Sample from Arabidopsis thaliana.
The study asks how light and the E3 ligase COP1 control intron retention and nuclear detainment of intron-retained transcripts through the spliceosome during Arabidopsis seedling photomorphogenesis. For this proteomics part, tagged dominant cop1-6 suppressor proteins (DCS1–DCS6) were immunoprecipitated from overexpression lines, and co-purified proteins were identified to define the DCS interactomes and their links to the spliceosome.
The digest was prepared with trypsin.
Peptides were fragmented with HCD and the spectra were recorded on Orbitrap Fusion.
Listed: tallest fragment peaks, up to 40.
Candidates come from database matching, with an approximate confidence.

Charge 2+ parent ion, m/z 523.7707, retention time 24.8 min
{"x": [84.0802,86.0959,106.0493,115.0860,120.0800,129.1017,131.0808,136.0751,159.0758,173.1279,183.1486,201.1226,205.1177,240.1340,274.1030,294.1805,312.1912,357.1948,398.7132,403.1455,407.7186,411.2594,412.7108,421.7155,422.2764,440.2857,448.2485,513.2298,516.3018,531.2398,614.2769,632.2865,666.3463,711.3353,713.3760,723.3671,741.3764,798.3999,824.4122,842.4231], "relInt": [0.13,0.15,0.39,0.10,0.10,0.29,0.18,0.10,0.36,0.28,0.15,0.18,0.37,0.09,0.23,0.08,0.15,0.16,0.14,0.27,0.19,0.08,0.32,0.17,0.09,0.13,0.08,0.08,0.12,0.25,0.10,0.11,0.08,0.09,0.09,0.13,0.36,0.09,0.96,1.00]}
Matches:
1. TGDEKPITVS 99%
Mods: none | Calculated mass: 1045.5292 Da | Precursor error: -2.2 ppm | Bond coverage: 7 of 9 | Neutral mass: 1045.527 Da | Termini: one end was not made by the enzyme
Assigned peaks: 842.4231 [b8], 824.4122 [b8-H2O], 106.0493 [y1], 205.1177 [y2], 741.3764 [b7], 159.0758 [b2], 412.7108 [b8-H2O^2], 173.1279 [int. TV-CO], 403.1455 [b4], 531.2398 [b5], 274.1030 [b3], 201.1226 [int. TV], 131.0808 [a2], 421.7155 [b8^2], 312.1912 [int. PIT], 86.0959 [Imm-L/I], 723.3671 [b7-H2O], 84.0802 [Imm-K-NH3], 440.2857 [int. KPIT], 516.3018 [y5], 294.1805 [int. PIT-H2O], 411.2594 [int. PITV], 513.2298 [b5-H2O]